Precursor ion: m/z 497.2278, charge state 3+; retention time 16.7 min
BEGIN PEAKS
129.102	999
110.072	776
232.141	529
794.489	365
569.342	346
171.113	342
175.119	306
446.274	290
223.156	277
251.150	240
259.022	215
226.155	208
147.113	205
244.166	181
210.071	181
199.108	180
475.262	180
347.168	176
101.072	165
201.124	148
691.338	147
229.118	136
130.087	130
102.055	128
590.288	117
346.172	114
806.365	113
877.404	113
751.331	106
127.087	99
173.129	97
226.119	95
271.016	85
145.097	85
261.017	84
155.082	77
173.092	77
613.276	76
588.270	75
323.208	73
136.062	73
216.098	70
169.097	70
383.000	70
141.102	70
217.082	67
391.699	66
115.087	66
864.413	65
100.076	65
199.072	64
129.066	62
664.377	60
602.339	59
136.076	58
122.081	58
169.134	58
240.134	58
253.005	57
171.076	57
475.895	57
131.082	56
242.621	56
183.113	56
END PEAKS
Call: HLM(ox)SQADTDKDGR, 0.99
Precursor error: -0.8 ppm
Matched intensity: 34%
Backbone bonds with an ion: 9 of 12
Peak assignments: 101.072 Imm-Q, 110.072 Imm-H, 175.119 y1, 223.156 a2, 232.141 y2, 251.150 b2, 346.172 y6^2, 347.168 y3, 475.262 y4, 475.895 precursor-CH4SO^3, 590.288 y5, 613.276 b5, 691.338 y6, 806.365 y7, 877.404 y8

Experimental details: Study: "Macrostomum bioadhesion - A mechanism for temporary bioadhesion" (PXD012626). Organism(s): Macrostomum lignano. The sample: strain: DV1. The protease used was trypsin. Data were collected with HCD fragmentation on Q Exactive.